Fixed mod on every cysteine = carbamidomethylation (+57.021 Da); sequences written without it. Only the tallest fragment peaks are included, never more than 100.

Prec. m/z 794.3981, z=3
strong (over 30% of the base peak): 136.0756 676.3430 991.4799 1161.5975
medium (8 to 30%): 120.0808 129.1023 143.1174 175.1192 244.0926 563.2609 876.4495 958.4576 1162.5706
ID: NEKAPVDFGYVGIDSILEQMR (highly likely)
PTMs: none
Formula: C105H165N27O34S
Theoretical neutral mass: 2380.1733 Da
Precursor error: -0.3 ppm
Share of listed intensity explained: 87%
Bond coverage: 8 of 20
Measured neutral mass: 2380.172 Da
Residues whose order the peaks leave open: N1-E2, K3-G9, Y10-V11, G12-I13, S15-I16, E18-M20
Fragment matches: {"175.1192": "y1 +R", "563.2609": "y4 +EQM", "676.3430": "y5 +L", "876.4495": "y7 +SI", "991.4799": "y8 +D", "1161.5975": "y10 +GI", "244.0926": "b2 +NE", "958.4576": "b9", "120.0808": "Imm-F", "136.0756": "Imm-Y"}

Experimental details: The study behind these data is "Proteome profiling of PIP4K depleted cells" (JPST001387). The specimen is from Homo sapiens. Protein digestion was performed with trypsin. The measurements were made on Q Exactive.